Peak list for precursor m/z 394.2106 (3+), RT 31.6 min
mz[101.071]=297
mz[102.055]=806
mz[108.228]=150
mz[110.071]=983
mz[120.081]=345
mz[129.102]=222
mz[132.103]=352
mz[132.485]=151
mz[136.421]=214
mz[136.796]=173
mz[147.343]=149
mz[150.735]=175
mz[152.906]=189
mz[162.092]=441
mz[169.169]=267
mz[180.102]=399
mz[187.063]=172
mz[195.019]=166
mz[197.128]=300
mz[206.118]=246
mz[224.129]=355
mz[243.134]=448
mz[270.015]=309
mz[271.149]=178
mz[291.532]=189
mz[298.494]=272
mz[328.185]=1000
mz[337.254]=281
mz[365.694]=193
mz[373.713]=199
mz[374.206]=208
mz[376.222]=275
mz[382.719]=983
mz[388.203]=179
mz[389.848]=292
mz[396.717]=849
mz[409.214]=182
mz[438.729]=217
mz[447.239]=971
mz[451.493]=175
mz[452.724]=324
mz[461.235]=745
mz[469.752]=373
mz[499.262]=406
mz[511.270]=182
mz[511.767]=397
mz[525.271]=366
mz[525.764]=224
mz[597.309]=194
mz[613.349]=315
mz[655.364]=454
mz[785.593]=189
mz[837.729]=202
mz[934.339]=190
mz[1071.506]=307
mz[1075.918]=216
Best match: NRLDRHEQI
Reliability: 0.99
Molecular formula: C48H81N19O16 | Calculated monoisotopic mass: 1179.6109 Da | Matched intensity: 39% | Backbone bonds with an ion: 6 of 8 | Observed mass: 1179.610 Da
Matched peaks:
* 328.185 = b5++
* 110.071 = H immonium
* 396.717 = b6++
* 102.055 = E immonium
* 461.235 = b7++
* 655.364 = b5
* 243.134 = y2-NH3
* 499.262 = b4
* 525.271 = b8++
* 132.103 = y1
* 452.724 = b7-NH3++
* 101.071 = Q immonium
* 388.203 = precursor-H2O+++
* 271.149 = b2

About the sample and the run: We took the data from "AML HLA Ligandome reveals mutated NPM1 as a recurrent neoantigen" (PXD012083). The sample analysed here came from Homo sapiens. Which protease was used? None; the peptides were measured undigested. The fragments were produced by HCD.